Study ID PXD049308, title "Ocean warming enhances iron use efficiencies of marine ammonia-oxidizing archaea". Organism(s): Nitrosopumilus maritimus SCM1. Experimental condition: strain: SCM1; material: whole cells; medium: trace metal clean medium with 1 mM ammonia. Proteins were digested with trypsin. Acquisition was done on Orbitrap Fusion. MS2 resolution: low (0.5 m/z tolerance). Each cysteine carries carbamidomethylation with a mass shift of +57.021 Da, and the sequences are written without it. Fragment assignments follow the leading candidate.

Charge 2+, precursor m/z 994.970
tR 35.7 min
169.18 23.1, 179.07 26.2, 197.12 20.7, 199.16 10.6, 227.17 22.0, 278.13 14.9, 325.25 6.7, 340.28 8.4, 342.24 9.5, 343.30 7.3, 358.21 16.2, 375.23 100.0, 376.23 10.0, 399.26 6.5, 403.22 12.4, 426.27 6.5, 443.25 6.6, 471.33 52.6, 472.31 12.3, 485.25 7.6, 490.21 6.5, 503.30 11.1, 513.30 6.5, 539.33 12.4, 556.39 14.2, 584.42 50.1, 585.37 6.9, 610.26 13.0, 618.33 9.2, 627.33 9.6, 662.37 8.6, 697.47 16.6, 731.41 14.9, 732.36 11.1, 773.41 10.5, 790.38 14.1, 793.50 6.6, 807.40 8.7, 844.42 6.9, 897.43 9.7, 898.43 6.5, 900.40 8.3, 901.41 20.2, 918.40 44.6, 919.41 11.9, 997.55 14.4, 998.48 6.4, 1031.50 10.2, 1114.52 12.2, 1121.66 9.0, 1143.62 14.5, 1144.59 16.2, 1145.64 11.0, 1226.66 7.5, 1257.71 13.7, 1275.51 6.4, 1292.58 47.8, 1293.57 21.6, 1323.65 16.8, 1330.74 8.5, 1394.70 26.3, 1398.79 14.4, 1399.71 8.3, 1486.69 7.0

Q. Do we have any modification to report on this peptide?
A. The answer is no.

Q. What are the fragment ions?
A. 179.07 y1+ +C | 278.13 y2+ +V | 375.23 y3+ +P | 503.30 y4+ +Q | 1292.58 y11+ | 227.17 b2+ +II | 471.33 b4+ +ED | 584.42 b5+ +I | 697.47 b6+ +L | 1323.65 b12+ | 1486.69 b13+ +Y | 358.21 y3-NH3+ | 485.25 y4-H2O+ | 1275.51 y11-NH3+ | 199.16 a2+ | 443.25 a4+ | 556.39 a5+ | 376.23 y3+ M+1 | 472.31 b4+ M+1 | 585.37 b5+ M+1 | 1293.57 y11+ M+1

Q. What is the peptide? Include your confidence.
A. IIEDILPGDENNYQPVC (prob. 0.99)

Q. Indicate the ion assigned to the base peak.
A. What appears at m/z 375.23 is y3+, namely the last 3 residues (PVC), charge 1+.

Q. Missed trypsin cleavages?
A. No missed sites.

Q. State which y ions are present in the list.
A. y1, y2, y3, y4 and y11.